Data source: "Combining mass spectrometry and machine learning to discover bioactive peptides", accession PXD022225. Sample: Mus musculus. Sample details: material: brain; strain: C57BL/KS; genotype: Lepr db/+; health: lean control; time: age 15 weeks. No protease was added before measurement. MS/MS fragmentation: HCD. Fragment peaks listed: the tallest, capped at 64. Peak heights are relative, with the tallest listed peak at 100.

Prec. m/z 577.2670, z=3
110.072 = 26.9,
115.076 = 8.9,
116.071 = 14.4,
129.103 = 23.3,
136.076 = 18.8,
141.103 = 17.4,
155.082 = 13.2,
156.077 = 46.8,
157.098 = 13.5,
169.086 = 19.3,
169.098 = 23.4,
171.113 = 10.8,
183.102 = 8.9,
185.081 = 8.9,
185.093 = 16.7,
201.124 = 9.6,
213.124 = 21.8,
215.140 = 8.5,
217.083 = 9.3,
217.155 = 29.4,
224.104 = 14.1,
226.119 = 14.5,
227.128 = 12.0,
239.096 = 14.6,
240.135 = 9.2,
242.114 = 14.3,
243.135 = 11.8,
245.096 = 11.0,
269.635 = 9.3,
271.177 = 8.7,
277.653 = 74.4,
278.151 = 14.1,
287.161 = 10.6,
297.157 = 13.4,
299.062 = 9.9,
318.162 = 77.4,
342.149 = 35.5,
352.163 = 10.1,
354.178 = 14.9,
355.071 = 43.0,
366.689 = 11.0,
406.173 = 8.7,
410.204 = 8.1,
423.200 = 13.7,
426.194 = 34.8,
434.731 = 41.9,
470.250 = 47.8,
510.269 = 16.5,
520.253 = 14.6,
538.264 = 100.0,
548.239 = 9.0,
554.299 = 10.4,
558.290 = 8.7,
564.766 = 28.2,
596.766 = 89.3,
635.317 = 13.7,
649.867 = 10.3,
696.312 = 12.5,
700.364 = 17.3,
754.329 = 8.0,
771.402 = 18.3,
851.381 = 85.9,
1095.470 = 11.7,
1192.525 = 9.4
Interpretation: PSGPAGAPPM[+15.9949]PGGPHSYH (99%)
Monoisotopic mass: 1728.7678 Da
Precursor mass error: +6.5 ppm
Intensity explained: 47%
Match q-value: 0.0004
Protein: MAPK-interacting and spindle-stabilizing protein-like (Mapk1ip1l, Q8BH93)
Protein positions: 225-242
Stretches of unproven order: P1-S2, G6-A7, P9-M10, G12-H15, S16-Y17
Fragment annotation: 110.072 imm. H | 136.076 imm. Y | 156.077 y1 | 157.098 a2 | 185.093 b2 | 224.104 b3-H2O | 226.119 int GPA | 242.114 b3 | 297.157 int PAGA | 342.149 int PPM[+15.9949] | 406.173 y3 | 410.204 b5 | 426.194 y8++ | 510.269 a7 | 520.253 b7-H2O | 538.264 b7 | 548.239 y10++ | 564.766 y11-CH4SO++ | 596.766 y11++ | 635.317 b8 | 696.312 y14++ | 754.329 y7 | 851.381 y8 | 1095.470 y10 | 1192.525 y11